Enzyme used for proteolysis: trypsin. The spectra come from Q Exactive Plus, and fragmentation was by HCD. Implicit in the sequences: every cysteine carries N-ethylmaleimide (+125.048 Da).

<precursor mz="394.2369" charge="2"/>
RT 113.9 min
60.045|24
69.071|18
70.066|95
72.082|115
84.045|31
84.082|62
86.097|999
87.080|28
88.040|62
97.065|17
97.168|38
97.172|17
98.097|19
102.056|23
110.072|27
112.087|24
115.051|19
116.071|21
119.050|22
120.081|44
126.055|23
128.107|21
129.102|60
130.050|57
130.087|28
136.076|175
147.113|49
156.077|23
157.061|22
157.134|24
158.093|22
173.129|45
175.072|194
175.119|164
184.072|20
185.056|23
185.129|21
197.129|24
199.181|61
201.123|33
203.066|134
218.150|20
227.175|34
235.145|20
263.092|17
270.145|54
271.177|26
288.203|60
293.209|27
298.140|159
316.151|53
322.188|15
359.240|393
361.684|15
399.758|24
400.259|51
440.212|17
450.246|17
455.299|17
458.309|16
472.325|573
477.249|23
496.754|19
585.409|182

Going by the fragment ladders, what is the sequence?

Neutral mass 786.459 Da (precursor m/z 394.2369, 2+).

Beginning at water plus a proton (19.018), read the y ions from the C-terminus:
y1 175.119: +156.101 = R
y2 288.203: +113.084 = L/I
y3 359.240: +71.037 = A
y4 472.325: +113.085 = L/I
y5 585.409: +113.084 = L/I
Last y ion to whole peptide (MH+): 202.06 = a mass that would fit D + S

The b series goes from the N-terminus, and its starting value is a proton (1.007):
b2 203.066: +202.059 = a mass that would fit A + M, or D + S
b3 316.151: +113.085 = L/I

That gives [202.059]LLALR; these steps do not settle the rest. Read L as L or I.

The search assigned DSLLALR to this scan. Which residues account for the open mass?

Gap 202.059 -> DS (202.059)
Peptide mass: 786.460 Da (calculated).

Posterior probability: 0.95
Ions assigned:
mz,ion
60.045,immonium S
86.097,immonium L/I
88.040,a1
112.087,immonium R-NH3
157.134,int. LA-CO
158.093,y1-NH3
173.129,int. SL-CO
175.072,a2
175.119,y1
185.056,b2-H2O
185.129,int. LA
199.181,int. LL-CO
201.123,int. SL
203.066,b2
227.175,int. LL
271.177,y2-NH3
288.203,y2
293.209,y5 2+
298.140,b3-H2O
316.151,b3
359.240,y3
455.299,y4-NH3
472.325,y4
585.409,y5